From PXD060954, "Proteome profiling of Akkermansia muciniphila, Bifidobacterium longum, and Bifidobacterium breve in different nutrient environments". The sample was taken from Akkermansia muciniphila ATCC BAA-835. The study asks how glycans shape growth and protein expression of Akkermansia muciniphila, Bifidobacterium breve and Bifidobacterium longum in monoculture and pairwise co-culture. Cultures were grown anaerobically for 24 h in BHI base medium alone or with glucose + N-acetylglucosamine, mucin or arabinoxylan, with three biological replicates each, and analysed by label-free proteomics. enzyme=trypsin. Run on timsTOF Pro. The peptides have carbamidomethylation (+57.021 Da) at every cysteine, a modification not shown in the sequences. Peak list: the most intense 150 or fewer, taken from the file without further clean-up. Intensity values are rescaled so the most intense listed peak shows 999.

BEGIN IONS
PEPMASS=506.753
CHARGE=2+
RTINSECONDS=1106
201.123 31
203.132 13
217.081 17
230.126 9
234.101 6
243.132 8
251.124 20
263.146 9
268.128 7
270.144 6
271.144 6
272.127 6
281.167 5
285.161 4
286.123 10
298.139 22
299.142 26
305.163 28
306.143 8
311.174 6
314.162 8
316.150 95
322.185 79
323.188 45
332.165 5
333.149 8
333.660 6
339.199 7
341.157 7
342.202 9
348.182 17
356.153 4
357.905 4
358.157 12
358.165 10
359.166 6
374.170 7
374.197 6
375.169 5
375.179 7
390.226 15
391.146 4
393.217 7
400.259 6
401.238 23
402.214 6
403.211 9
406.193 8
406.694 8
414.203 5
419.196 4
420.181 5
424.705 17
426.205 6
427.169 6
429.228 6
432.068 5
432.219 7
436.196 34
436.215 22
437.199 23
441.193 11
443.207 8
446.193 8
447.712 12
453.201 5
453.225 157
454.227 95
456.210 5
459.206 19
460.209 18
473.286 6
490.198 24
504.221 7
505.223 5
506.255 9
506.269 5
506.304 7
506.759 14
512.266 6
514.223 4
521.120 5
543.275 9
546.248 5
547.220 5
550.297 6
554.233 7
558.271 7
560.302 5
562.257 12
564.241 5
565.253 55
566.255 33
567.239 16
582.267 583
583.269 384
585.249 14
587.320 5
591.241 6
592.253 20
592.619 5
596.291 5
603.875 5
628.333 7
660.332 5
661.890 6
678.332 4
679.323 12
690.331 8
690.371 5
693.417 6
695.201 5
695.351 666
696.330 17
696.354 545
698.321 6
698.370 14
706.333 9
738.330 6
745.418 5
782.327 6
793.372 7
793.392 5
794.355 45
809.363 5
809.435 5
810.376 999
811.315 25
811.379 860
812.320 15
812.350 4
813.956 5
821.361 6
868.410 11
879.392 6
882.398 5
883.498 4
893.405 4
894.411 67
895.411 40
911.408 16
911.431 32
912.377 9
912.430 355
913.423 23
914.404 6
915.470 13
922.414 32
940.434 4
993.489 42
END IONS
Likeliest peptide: not identified
Neutral mass: 1011.491 Da